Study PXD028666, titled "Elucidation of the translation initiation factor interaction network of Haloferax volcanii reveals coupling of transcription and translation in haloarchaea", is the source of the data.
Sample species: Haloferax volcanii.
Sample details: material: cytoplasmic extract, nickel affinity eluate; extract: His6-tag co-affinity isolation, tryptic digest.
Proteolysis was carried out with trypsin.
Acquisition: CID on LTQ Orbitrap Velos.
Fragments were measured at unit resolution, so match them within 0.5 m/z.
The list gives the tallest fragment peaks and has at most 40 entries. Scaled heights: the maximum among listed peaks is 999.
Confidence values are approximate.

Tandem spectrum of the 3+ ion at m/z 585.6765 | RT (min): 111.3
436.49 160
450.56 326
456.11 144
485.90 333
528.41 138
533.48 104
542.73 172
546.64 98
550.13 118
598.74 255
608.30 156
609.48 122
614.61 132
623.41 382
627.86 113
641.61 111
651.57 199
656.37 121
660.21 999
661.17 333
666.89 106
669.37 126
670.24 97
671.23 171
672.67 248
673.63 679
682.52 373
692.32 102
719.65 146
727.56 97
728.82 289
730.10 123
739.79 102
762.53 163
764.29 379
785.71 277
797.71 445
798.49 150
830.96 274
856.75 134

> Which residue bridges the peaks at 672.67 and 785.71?
That is a gap of 113.04, so it matches leucine or isoleucine (L/I) (residue mass 113.08).

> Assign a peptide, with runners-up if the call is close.
DIAHPLDHALVVTLLK [secure]

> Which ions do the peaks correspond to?
450.56	b8++
485.90	b9++
542.73	b10++
641.61	b12++
660.21	y12++
672.67	y6+
692.32	b13++
728.82	y13++
762.53	b7+
764.29	y14++
785.71	y7+
856.75	y8+

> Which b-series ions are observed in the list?
b7, b8, b9, b10, b12 and b13.

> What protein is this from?
Tyrosine-type recombinase/integrase (FQA18_14100, A0A558G8F3), residues 139 to 154 (not unique: other genes encoding it, 1).

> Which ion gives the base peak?
Identity of m/z 660.21: y12++ - the last 12 residues (PLDHALVVTLLK), charge 2+.

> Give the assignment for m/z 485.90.
The annotation at m/z 485.90 is b9++, which stands for the first 9 residues (DIAHPLDHA), charge 2+.